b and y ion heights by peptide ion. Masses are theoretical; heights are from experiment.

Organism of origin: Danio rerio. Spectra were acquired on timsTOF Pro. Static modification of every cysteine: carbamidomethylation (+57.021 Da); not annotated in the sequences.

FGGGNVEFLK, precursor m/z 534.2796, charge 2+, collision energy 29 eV
260.197	50	y2
262.119	62	b3
319.140	31	b4
407.265	51	y3
532.251	28	b6
536.308	100	y4
635.376	60	y5
661.294	28	b7
749.419	10	y6
806.441	27	y7
808.362	11	b8
863.462	57	y8
920.484	46	y9

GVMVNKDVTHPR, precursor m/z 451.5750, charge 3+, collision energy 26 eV
205.119	20	y3^2
255.643	12	y4^2
272.172	3	y2
288.138	13	b3
305.177	15	y5^2
362.690	20	y6^2
387.206	7	b4
409.231	42	y3
426.738	12	y7^2
483.759	100	y8^2
510.278	46	y4
533.294	14	y9^2
541.277	12	b10^2
589.803	3	b11^2
598.814	41	y10^2
609.347	44	y5
629.344	2	b6
648.348	6	y11^2
724.374	38	y6
744.371	10	b7
852.469	36	y7
944.487	3	b9
966.512	26	y8

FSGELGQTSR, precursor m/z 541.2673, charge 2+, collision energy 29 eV
235.108	19	b2
262.151	24	y2
292.129	11	b3
363.199	32	y3
421.172	27	b4
491.257	28	y4
534.256	14	b5
548.279	100	y5
661.363	71	y6
719.336	4	b7
790.405	33	y7
847.427	54	y8
934.459	30	y9

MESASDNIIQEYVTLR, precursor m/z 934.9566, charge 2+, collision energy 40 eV
261.090	37	b2
288.203	34	y2
348.122	53	b3
389.251	38	y3
419.159	88	b4
488.319	37	y4
506.192	62	b5
621.218	51	b6
651.382	100	y5
735.261	38	b7
780.425	31	y6
848.345	64	b8
908.484	79	y7
961.430	9	b9
1021.568	58	y8
1089.488	9	b10
1134.652	26	y9
1248.695	29	y10
1363.722	33	y11
1381.594	19	b12
1450.754	33	y12
1480.662	9	b13

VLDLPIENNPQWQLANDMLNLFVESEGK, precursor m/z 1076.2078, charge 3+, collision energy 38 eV
328.187	100	b3
333.177	29	y3
420.209	73	y4
441.271	60	b4
538.324	28	b5
549.251	39	y5
568.303	26	y10^2
633.824	50	y11^2
648.320	44	y6
651.408	50	b6
691.337	29	y12^2
748.359	24	y13^2
780.450	12	b7
783.877	33	y14^2
795.388	41	y7
840.419	29	y15^2
894.493	19	b8
904.448	12	y16^2
908.472	28	y8
997.488	36	y17^2
1008.536	8	b9
1022.515	24	y9
1105.589	8	b10
1110.044	39	y19^2
1135.599	21	y10
1167.065	32	y20^2
1224.087	43	y21^2
1233.647	28	b11
1266.640	21	y11
1288.608	23	y22^2
1381.667	8	y12
1393.676	16	y24^2
1419.727	13	b12
1495.710	14	y13
1679.831	7	y15